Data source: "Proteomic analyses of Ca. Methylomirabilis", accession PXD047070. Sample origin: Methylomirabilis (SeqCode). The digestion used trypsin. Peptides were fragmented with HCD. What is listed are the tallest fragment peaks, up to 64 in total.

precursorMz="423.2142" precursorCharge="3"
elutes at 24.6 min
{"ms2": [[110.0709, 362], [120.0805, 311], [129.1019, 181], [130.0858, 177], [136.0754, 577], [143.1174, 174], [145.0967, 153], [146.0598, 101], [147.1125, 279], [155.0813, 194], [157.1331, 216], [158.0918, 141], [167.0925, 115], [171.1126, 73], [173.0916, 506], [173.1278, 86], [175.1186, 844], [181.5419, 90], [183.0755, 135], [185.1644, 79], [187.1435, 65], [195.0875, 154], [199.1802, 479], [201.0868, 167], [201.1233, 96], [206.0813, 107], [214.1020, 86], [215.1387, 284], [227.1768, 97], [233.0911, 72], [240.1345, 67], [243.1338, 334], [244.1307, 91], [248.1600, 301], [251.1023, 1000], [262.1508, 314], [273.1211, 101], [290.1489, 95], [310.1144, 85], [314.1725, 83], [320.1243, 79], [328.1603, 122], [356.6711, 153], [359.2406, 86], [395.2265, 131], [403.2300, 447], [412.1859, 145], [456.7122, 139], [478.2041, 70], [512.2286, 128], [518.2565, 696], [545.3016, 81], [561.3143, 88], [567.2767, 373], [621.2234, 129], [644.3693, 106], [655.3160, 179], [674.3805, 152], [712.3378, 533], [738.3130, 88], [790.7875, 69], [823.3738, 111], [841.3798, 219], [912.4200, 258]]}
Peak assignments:
y1	175.1186
y4	518.2565
y6	712.3378
a2	199.1802
y3	403.2300
imm. H	110.0709
y8	912.4200
y7	841.3798
y5	655.3160
y6²⁺	356.6711
y7-H2O²⁺	412.1859
y1-NH3	158.0918
y8²⁺	456.7122
y9-H2O²⁺	512.2286
y5²⁺	328.1603
y7-H2O	823.3738
y2-NH3	273.1211
b2	227.1768
y2	290.1489
int. GHD	310.1144
int. LEA	314.1725
Ranked matches:
- ILEAEGHDLDR [99%]
Mods: none
Molecular formula: C53H86N16O20
Theoretical neutral mass: 1266.6204 Da
Precursor error: +0.3 ppm
Explained intensity: 40%
Bond coverage: 9 of 10
Neutral mass: 1266.621 Da
Cleavage: one end was not made by the enzyme
Stretches of unproven order: none